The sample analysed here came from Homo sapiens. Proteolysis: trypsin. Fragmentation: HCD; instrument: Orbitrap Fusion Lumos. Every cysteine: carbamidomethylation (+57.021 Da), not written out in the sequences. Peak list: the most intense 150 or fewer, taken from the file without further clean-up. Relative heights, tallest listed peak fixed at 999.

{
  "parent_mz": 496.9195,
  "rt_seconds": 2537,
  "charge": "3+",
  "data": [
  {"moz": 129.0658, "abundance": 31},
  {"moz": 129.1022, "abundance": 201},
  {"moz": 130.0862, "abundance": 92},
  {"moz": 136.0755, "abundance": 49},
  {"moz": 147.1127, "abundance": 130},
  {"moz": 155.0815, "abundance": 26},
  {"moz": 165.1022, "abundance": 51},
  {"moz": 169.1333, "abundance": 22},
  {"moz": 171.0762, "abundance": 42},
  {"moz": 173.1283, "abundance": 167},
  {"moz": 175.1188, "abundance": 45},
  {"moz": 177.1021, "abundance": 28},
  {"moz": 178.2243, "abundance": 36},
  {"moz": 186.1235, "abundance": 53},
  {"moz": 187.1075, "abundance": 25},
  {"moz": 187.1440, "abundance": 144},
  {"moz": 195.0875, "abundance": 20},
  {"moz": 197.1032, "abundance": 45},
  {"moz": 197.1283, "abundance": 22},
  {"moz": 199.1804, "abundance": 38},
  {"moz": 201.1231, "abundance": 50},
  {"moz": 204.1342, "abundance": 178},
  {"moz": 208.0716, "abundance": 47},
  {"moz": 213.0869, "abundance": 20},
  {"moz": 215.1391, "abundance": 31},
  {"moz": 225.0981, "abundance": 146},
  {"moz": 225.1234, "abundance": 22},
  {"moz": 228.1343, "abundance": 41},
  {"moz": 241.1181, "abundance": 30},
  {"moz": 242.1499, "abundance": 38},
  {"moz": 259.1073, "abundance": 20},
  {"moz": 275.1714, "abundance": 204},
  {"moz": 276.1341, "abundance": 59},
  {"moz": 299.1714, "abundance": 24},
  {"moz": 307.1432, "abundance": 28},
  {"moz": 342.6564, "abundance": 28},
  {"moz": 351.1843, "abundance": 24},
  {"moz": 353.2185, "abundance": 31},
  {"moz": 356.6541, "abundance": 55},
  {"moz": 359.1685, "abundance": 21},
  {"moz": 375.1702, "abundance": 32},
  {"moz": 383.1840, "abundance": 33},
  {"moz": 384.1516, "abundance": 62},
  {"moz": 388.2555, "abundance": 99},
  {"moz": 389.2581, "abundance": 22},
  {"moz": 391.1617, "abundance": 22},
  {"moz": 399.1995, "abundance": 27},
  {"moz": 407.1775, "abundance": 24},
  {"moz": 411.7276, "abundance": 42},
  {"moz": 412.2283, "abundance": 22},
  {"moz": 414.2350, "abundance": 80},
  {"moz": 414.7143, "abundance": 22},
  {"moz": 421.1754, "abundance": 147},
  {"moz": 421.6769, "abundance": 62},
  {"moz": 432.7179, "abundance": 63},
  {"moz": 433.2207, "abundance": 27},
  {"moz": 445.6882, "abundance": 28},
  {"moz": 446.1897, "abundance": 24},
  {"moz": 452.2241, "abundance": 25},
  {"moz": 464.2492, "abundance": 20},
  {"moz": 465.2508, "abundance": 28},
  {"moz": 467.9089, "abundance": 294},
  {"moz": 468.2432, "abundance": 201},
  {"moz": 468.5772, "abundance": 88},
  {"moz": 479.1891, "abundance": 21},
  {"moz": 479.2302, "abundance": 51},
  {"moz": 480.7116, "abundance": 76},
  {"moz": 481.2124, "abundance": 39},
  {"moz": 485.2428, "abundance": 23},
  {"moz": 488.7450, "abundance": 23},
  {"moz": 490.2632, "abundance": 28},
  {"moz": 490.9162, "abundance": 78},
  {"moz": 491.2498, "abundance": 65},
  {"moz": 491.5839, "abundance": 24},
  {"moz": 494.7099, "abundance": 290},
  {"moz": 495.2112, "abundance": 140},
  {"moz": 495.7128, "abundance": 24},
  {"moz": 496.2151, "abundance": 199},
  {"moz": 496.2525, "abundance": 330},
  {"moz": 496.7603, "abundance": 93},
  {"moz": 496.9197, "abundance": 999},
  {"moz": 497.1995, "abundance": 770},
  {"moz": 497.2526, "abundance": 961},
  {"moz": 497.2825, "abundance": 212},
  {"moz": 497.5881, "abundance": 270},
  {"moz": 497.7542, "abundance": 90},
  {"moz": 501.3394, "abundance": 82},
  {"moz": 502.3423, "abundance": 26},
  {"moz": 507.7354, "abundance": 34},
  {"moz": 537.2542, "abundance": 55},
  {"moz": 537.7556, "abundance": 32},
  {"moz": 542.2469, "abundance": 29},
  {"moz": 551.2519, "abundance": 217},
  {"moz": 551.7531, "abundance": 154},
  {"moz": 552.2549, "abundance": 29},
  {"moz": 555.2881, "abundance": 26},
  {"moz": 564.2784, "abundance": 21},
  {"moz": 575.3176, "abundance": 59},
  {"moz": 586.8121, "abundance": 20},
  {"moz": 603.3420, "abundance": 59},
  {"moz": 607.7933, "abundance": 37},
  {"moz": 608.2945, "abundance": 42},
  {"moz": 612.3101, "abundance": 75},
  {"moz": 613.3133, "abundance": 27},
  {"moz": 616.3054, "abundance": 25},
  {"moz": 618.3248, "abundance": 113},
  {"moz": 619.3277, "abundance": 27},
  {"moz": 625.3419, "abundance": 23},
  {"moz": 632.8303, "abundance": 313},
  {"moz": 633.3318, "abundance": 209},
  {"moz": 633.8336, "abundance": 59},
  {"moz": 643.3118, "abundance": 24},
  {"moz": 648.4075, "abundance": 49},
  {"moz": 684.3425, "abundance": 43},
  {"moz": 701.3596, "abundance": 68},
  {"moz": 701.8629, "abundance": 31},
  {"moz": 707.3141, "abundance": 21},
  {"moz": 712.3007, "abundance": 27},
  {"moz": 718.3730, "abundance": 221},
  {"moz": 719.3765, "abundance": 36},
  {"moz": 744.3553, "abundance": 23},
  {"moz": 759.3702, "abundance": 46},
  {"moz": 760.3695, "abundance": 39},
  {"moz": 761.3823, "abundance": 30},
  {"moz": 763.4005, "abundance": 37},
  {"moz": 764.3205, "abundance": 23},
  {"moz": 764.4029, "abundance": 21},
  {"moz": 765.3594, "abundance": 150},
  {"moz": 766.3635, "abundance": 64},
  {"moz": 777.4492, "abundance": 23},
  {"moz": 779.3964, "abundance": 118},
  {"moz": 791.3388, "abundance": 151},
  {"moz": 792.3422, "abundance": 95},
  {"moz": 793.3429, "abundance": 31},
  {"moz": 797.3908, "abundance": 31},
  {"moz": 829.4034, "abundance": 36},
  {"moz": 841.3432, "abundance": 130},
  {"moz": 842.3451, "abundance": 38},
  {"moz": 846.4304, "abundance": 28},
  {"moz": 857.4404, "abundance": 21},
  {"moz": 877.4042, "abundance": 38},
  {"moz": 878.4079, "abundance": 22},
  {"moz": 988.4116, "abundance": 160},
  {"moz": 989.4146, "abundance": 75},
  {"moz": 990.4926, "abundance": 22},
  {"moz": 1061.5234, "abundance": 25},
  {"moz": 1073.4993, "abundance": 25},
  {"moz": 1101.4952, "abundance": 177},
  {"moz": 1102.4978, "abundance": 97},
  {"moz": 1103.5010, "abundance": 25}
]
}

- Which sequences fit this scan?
  SHN(+0.98)RSEEFLIAGK
ID confidence: 0.98

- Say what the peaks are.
  496.92 parent³⁺; 497.25 parent³⁺ isotope; 632.83 y11²⁺; 467.91 y12³⁺; 494.71 b8²⁺; 497.59 parent³⁺ 2nd isotope; 551.25 b9²⁺; 633.33 y11²⁺ isotope; 275.17 y3; 129.10 y1-H2O; 468.24 y12³⁺ isotope; 204.13 y2; 1101.50 b9; 988.41 b8; 551.75 b9²⁺ isotope; 421.18 b7²⁺; 225.10 b2; 495.21 b8²⁺ isotope; 147.11 y1; 841.34 b7; 388.26 y4; 1102.50 b9 isotope; 130.09 y1-NH3; 468.58 y12³⁺ 2nd isotope; 501.34 y5; 490.92 parent-H2O³⁺; 989.41 b8 isotope; 701.36 y12²⁺; 491.25 parent-H2O³⁺ isotope; 421.68 b7²⁺ isotope; 575.32 y10²⁺; 633.83 y11²⁺ 2nd isotope; 356.65 b6²⁺; 186.12 y2-H2O; 648.41 y6; 197.10 a2; 608.29 b10²⁺ isotope; 242.15 int(IAG); 842.35 b7 isotope; 607.79 b10²⁺; 129.07 int(AG); 701.86 y12²⁺ isotope; 552.25 b9²⁺ 2nd isotope; 542.25 b9-H2O²⁺; 712.30 b6; 502.34 y5 isotope; 1103.50 b9 2nd isotope; 1073.50 a9; 187.11 y2-NH3; 643.31 b11²⁺; 495.71 b8²⁺ 2nd isotope; 491.58 parent-H2O³⁺ 2nd isotope; 777.45 y7; 389.26 y4 isotope; 359.17 int(N(+0.98)RS)